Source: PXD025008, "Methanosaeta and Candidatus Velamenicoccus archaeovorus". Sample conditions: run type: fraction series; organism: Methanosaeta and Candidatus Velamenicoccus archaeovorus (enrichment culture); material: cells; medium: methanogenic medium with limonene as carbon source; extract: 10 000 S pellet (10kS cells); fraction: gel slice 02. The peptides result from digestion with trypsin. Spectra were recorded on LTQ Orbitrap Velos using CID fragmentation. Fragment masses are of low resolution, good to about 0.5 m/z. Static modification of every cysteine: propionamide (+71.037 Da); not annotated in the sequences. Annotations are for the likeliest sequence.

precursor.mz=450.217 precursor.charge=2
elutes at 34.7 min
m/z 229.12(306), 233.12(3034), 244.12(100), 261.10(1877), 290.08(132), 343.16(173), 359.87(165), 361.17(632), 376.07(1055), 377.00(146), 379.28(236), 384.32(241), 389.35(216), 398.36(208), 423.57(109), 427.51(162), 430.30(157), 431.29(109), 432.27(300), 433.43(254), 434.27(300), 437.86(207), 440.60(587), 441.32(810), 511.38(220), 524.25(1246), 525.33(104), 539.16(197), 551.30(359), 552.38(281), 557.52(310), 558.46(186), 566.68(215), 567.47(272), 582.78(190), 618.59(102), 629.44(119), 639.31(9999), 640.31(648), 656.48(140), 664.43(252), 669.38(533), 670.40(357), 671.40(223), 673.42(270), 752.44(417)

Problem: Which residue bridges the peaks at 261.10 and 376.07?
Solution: That is a gap of 114.97, so it matches aspartate (D) (residue mass 115.03).

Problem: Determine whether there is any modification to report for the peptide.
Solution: No reportable modification.

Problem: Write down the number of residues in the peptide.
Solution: The peptide has 7 residues.

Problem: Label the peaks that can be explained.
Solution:
233.12	a2
261.10	b2
361.17	y3
376.07	b3
377.00	b3 M+1
441.32	precursor-H2O++
524.25	y4
525.33	y4 M+1
639.31	y5
640.31	y5 M+1
752.44	y6

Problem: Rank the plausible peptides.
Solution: FLDYADR (very strong, 99%)

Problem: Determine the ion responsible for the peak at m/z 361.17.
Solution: m/z 361.17 is labelled y3, which refers to the last 3 residues (ADR), charge 1+.

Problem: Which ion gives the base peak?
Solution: The peak at m/z 639.31 belongs to y5, i.e. the last 5 residues (DYADR), charge 1+.

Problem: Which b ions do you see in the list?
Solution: b2 and b3.

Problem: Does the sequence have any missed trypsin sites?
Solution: Missed cleavages: none.